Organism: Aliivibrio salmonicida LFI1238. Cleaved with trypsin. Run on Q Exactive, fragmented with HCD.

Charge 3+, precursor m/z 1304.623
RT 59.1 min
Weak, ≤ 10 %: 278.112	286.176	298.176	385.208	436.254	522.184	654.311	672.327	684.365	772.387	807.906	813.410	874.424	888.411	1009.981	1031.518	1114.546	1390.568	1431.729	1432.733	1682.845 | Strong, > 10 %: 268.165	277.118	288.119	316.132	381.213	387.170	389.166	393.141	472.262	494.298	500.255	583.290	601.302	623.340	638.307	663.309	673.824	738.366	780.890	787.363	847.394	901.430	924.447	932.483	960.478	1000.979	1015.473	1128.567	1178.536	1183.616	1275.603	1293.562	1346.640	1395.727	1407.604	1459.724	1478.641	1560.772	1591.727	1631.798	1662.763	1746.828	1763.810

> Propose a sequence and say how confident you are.
FETERPSLPAM(ox)ALTADTSTLTAIANDYNYDEIFSK (very strong, 99%)

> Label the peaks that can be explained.
381.213 (y3) | 494.298 (y4) | 623.340 (y5) | 738.366 (y6) | 901.430 (y7) | 1015.473 (y8) | 1178.536 (y9) | 1293.562 (y10) | 1407.604 (y11) | 1478.641 (y12) | 1591.727 (y13) | 1662.763 (y14) | 1763.810 (y15) | 277.118 (b2) | 663.309 (b5) | 847.394 (b7) | 960.478 (b8) | 1128.567 (b10) | 1275.603 (b11) | 638.307 (b11^2+) | 1346.640 (b12) | 673.824 (b12^2+) | 1459.724 (b13) | 1560.772 (b14) | 780.890 (b14^2+) | 1631.798 (b15) | 1746.828 (b16) | 924.447 (b17^2+) | 1390.568 (y11-17) | 787.363 (y13-18^2+) | 1395.727 (b13-64) | 1682.845 (b16-64) | 1009.981 (b19-17^2+) | 932.483 (a8) | 1431.729 (a13) | 268.165 (ALT-18 internal) | 278.112 (YN internal) | 286.176 (ALT internal) | 288.119 (TAD internal) | 298.176 (PSL internal) | 316.132 (PAM(ox) internal) | 387.170 (PAM(ox)A internal) | 389.166 (TADT internal) | 393.141 (NDY internal) | 500.255 (PAM(ox)AL internal) | 522.184 (NYDE internal) | 601.302 (PAM(ox)ALT internal) | 1432.733 (a13 M+1)

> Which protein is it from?
Phosphoheptose isomerase (diaA, B6ELI7), residues 67 to 101.